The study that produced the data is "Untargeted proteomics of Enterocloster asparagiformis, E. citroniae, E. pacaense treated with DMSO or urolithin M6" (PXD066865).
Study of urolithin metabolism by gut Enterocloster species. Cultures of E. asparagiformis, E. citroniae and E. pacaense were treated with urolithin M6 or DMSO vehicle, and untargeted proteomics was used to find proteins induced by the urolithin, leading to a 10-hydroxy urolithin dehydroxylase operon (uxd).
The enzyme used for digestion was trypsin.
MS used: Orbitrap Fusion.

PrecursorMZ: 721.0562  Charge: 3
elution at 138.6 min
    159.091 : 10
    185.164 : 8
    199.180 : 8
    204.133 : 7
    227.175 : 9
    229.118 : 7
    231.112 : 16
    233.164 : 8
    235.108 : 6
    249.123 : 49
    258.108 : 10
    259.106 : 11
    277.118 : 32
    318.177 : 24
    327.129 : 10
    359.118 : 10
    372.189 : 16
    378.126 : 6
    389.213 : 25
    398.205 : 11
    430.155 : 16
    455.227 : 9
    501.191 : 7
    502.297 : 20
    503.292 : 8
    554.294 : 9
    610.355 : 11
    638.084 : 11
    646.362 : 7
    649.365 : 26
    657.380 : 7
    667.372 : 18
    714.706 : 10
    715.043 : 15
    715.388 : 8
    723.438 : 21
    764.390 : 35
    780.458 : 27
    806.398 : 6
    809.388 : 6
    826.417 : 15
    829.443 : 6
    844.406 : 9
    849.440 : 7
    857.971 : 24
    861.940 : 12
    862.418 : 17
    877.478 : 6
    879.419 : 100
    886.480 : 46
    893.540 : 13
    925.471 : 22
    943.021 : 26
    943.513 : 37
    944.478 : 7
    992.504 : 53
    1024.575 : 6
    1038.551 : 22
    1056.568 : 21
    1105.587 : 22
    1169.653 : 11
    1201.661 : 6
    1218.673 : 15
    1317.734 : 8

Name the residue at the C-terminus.
K, lysine.

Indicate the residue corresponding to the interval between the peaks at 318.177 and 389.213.
gap=71.036; residue=alanine (A); residue mass=71.037

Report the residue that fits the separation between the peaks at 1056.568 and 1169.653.
The difference is 113.085, which corresponds to leucine or isoleucine (L/I), residue mass 113.084.

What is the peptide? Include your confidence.
EFLGPGDKVLLIDDFLANGK
Posterior probability: 99%

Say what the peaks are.
199.180 = int. LL-CO, 204.133 = y2, 227.175 = int. LL, 229.118 = int. ID, 249.123 = a2, 259.106 = b2-H2O, 277.118 = b2, 318.177 = y3, 327.129 = int. GPGD, 372.189 = b3-H2O, 378.126 = int. DDF, 389.213 = y4, 398.205 = int. PGDK, 502.297 = y5, 610.355 = int. PGDKVL, 649.365 = y6, 715.043 = prec-H2O^3, 764.390 = y7, 857.971 = y16^2, 877.478 = y17-H2O^2, 879.419 = y8, 886.480 = y17^2, 925.471 = b9-H2O, 943.021 = y18^2, 992.504 = y9, 1038.551 = b10-H2O, 1056.568 = b10, 1105.587 = y10, 1169.653 = b11, 1218.673 = y11, 1317.734 = y12

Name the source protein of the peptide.
Xanthine phosphoribosyltransferase (xpt, A0AA41FD17, Enterocloster citroniae), residues 112 to 131 (shared; other genes: 1).

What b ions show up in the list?
b2, b10 and b11.